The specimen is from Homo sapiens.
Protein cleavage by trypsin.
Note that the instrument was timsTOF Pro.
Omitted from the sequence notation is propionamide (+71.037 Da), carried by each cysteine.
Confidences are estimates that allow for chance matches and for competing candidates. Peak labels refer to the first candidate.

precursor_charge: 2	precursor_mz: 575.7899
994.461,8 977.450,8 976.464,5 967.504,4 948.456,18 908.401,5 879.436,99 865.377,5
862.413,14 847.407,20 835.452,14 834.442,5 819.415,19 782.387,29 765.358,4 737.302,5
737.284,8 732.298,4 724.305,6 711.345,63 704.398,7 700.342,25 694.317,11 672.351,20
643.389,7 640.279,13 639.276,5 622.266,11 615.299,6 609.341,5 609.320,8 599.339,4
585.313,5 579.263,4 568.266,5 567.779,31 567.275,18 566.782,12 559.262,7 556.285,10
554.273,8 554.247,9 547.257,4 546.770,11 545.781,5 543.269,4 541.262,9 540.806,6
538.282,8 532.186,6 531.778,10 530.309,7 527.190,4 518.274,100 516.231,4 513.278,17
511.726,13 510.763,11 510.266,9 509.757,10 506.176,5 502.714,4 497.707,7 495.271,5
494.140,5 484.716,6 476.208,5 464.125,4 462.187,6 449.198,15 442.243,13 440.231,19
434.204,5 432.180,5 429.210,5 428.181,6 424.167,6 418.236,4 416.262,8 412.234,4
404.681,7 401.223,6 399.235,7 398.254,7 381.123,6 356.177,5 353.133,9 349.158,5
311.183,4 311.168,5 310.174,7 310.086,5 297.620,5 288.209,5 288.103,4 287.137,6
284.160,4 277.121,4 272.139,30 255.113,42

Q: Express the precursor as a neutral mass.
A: That works out to 1149.565 Da: (m/z − 1.00728) × 2.

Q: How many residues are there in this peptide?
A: It has 9 residues.

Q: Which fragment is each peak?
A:
255.11 → b2-NH3
272.14 → b2
277.12 → FE internal
287.14 → y2-NH3
356.18 → y5++
412.23 → a4
434.20 → y3-NH3
440.23 → b4
509.76 → y8-NH3++
518.27 → y8++
566.78 → precursor-H2O++
567.28 → precursor-NH3++
672.35 → a6
694.32 → y5-NH3
700.34 → b6
711.35 → y5
765.36 → y6-NH3
782.39 → y6
819.42 → a7
847.41 → b7
862.41 → y7-NH3
879.44 → y7
948.46 → a8
976.46 → b8

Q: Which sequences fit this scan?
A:
- DRPAPYFER | 99%

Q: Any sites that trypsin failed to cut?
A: Zero.

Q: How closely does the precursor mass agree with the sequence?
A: Calculation gives m/z 575.7856, hence an error of +7.4 ppm.

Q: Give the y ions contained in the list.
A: y5, y6, y7 and y8.